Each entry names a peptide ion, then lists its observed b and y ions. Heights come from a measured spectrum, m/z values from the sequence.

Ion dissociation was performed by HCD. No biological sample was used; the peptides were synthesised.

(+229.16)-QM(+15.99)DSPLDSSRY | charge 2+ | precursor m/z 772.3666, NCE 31
358.229(3) [b1] / 512.246(12) [y4] / 620.291(5) [b3] / 681.830(2) [b10++] / 707.323(2) [b4] /
740.357(100) [y6] / 837.410(2) [y7] / 924.442(13) [y8] / 1032.487(5) [b7] / 1039.469(2) [y9]

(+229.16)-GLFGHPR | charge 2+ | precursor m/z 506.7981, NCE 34
175.119(36) [y1] / 272.172(51) [y2] / 287.192(21) [b1] / 371.216(22) [b5++] / 400.276(24) [b2] /
409.231(8) [y3] / 466.252(10) [y4] / 547.344(20) [b3] / 604.366(70) [b4] / 613.320(25) [y5] /
726.405(10) [y6] / 741.424(100) [b5]

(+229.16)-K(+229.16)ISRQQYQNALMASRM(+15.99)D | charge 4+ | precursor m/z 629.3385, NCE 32
281.080(2) [y2] / 294.218(2) [b1++] / 363.649(4) [y6++] / 400.592(4) [b6+++] / 454.947(4) [b7+++] /
497.633(25) [b8+++] / 512.731(2) [y9++] / 524.213(8) [y4] / 535.647(81) [b9+++] / 559.326(100) [b10+++] /
595.250(25) [y5] / 597.021(35) [b11+++] / 600.385(4) [b6++] / 640.701(10) [b12+++] / 664.380(4) [b13+++] /
681.917(4) [b7++] / 693.391(4) [b14+++] / 726.291(35) [y6] / 745.946(12) [b8++] / 802.967(31) [b9++] /
838.486(31) [b10++] / 895.028(12) [b11++] / 910.412(4) [y8] / 1024.455(2) [y9]

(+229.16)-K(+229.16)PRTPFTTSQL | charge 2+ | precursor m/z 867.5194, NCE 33
260.160(8) [y2] / 347.193(5) [y3] / 587.428(75) [b1] / 593.379(8) [b6++] / 643.903(14) [b7++] /
694.427(16) [b8++] / 737.943(38) [b9++] / 801.972(100) [b10++] / 840.582(5) [b3] / 941.630(6) [b4] /
1147.611(58) [y10] / 1387.846(4) [b8] / 1474.878(5) [b9]

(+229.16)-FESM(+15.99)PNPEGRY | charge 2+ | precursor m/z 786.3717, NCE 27
182.081(5) [y1] / 377.239(40) [b1] / 395.204(100) [y3] / 506.281(71) [b2] / 593.313(31) [b3] /
621.299(36) [y5] / 740.349(87) [b4] / 832.395(78) [y7] / 951.444(65) [b6] / 979.430(14) [y8] /
1066.462(36) [y9] / 1177.540(65) [b8] / 1195.505(23) [y10]

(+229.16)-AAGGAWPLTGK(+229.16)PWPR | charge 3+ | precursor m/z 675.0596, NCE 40
175.119(13) [y1] / 272.172(15) [y2] / 301.207(67) [b1] / 372.244(11) [b2] / 429.266(10) [b3] /
456.784(2) [y5++] / 485.295(6) [y6++] / 486.287(42) [b4] / 535.819(5) [y7++] / 555.304(28) [y4] /
557.324(100) [b5] / 592.361(2) [y8++] / 640.887(27) [y9++] / 733.927(6) [y10++] / 734.937(12) [b11++] /
743.404(49) [b6] / 783.464(1) [b12++] / 797.956(2) [y12++] / 826.467(4) [y13++] / 840.457(2) [b7] /
861.986(6) [y14++] / 876.503(3) [b13++] / 912.562(7) [y5] / 925.030(9) [b14++] / 953.541(5) [b8] /
969.583(13) [y6] / 1054.588(5) [b9] / 1070.631(19) [y7] / 1111.610(1) [b10] / 1183.715(12) [y8] /
1280.768(48) [y9] / 1466.847(6) [y10] / 1468.868(3) [b11] / 1537.884(2) [y11] / 1594.906(1) [y12] /
1651.927(2) [y13]

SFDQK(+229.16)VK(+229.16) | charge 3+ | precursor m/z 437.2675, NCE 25
235.108(15) [b2] / 350.135(6) [b3] / 376.276(24) [y1] / 416.805(24) [y3++] / 418.229(8) [b5++] /
467.763(1) [b6++] / 475.344(25) [y2] / 480.834(27) [y4++] / 538.347(100) [y5++] / 611.882(1) [y6++]

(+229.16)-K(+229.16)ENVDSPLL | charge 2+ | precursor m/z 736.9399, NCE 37
245.186(7) [y2] / 342.239(9) [y3] / 429.271(2) [y4] / 465.295(8) [b4++] / 522.808(100) [b5++] /
566.324(29) [b6++] / 587.428(7) [b1] / 614.851(16) [b7++] / 671.393(6) [b8++] / 716.471(4) [b2] /
830.514(7) [b3] / 929.582(2) [b4] / 1044.609(17) [b5] / 1131.641(7) [b6]

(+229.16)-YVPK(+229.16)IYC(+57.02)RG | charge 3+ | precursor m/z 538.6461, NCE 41
232.140(10) [y2] / 392.171(9) [y3] / 393.234(90) [b1] / 473.810(100) [b4++] / 492.302(72) [b2] /
530.352(51) [b5++] / 555.234(16) [y4] / 561.818(78) [y7++] / 611.352(38) [y8++] / 668.318(21) [y5] /
691.899(10) [b7++] / 1122.629(50) [y7] / 1221.698(7) [y8]

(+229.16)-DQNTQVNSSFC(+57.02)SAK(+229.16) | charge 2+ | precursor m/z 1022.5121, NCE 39
345.197(100) [b1] / 376.276(76) [y1] / 447.313(38) [y2] / 473.256(42) [b2] / 534.345(37) [y3] /
587.299(47) [b3] / 688.346(38) [b4] / 694.376(38) [y4] / 816.405(88) [b5] / 841.444(26) [y5] /
915.473(43) [b6] / 928.476(21) [y6] / 1015.508(23) [y7] / 1029.516(23) [b7] / 1116.548(10) [b8] /
1129.551(44) [y8] / 1203.580(9) [b9] / 1228.619(27) [y9] / 1350.649(6) [b10] / 1356.678(10) [y10]

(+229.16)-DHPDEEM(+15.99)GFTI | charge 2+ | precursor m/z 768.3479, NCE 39
132.102(6) [y1] / 233.150(13) [y2] / 345.197(51) [b1] / 412.193(46) [b5++] / 476.714(67) [b6++] /
482.256(100) [b2] / 550.232(20) [b7++] / 578.743(18) [b8++] / 694.336(31) [b4] / 823.378(17) [b5] /
952.421(17) [b6] / 1099.456(1) [b7] / 1156.478(2) [b8]

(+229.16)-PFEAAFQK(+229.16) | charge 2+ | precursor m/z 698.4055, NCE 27
376.276(90) [y1] / 474.291(38) [b2] / 504.334(40) [y2] / 603.334(100) [b3] / 651.403(55) [y3] /
674.371(59) [b4] / 722.440(59) [y4] / 745.408(44) [b5] / 793.477(74) [y5] / 892.477(27) [b6] /
922.520(24) [y6] / 1020.535(21) [b7] / 1069.588(9) [y7]